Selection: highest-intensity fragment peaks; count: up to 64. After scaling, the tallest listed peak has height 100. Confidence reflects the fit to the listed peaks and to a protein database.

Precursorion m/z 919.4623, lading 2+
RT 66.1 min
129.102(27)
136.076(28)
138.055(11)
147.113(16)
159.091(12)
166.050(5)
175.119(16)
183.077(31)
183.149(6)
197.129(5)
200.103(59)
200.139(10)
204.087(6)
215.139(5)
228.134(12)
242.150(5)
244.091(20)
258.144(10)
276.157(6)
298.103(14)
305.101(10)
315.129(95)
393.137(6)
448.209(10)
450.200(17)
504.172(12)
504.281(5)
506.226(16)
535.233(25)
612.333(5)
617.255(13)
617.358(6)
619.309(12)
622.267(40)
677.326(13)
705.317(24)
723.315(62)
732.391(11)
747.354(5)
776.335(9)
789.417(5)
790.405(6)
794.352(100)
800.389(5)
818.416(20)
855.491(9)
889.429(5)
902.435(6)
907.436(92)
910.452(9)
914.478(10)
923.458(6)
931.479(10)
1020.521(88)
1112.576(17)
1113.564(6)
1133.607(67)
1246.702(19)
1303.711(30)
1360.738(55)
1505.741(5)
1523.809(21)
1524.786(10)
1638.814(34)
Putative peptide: AQDYGGLLLLATSSGDEK
Assignment confidence: 99%
Mods: none
Elemental formula: C79H128N20O30
Matched intensity: 81%
Backbone bonds with an ion: 14 of 17
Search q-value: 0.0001
Source protein: Coatomer subunit beta' (PSYICH_LOCUS5476, A0A9P0CRC7)
Location: 694-711
Protein's organism: Psylliodes chrysocephalus
Neutral mass: 1836.910 Da
Stretches of unproven order: A1-Q2, G15-D16
Fragment matches: 129.102 (y1-H2O); 136.076 (Y immonium); 147.113 (y1); 183.077 (b2-NH3); 200.103 (b2); 228.134 (int. GGL); 244.091 (int. QD); 258.144 (y2-H2O); 276.157 (y2); 298.103 (b3-NH3); 315.129 (b3); 393.137 (int. DYGG); 448.209 (y4); 535.233 (y5); 622.267 (y6); 677.326 (a7); 705.317 (b7); 723.315 (y7); 776.335 (y8-H2O); 790.405 (a8); 794.352 (y8); 800.389 (b8-H2O); 818.416 (b8); 889.429 (y9-H2O); 907.436 (y9); 910.452 (p-H2O^2); 914.478 (b9-NH3); 931.479 (b9); 1020.521 (y10); 1133.607 (y11); 1246.702 (y12); 1303.711 (b13); 1360.738 (y14); 1523.809 (y15); 1638.814 (y16)

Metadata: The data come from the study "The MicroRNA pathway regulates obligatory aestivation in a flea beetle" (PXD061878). Species sampled: Psylliodes chrysocephalus. Sample conditions: material: whole body, adult females (pool of 4). Digestion enzyme: trypsin. Run on Q Exactive, fragmented with HCD.